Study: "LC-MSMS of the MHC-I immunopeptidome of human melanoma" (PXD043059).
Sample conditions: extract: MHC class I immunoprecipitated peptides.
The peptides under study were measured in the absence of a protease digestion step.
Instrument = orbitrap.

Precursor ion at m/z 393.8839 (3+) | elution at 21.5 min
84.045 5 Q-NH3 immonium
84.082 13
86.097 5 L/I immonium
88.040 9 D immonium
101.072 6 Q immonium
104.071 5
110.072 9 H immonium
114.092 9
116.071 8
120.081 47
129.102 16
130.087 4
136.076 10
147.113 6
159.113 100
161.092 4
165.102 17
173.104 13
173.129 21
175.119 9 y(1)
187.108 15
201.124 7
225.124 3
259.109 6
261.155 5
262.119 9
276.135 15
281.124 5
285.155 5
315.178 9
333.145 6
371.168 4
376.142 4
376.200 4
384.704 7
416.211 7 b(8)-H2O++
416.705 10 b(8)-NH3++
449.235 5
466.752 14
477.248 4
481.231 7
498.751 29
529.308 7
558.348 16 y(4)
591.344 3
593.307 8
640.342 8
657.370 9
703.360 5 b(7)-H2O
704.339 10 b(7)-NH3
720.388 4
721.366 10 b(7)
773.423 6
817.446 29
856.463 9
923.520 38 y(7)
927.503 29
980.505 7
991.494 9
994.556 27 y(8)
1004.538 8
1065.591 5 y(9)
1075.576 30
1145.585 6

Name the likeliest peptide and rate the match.
1. NAAHLDVQRR	almost certain

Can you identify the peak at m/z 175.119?
m/z: 175.119 | Ion: y(1) | Description: the last residue (R), charge 1+

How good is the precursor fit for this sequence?
Theoretical m/z = 393.8829, thus error = +2.6 ppm.

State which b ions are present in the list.
b7.

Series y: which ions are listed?
y1, y4, y7, y8 and y9.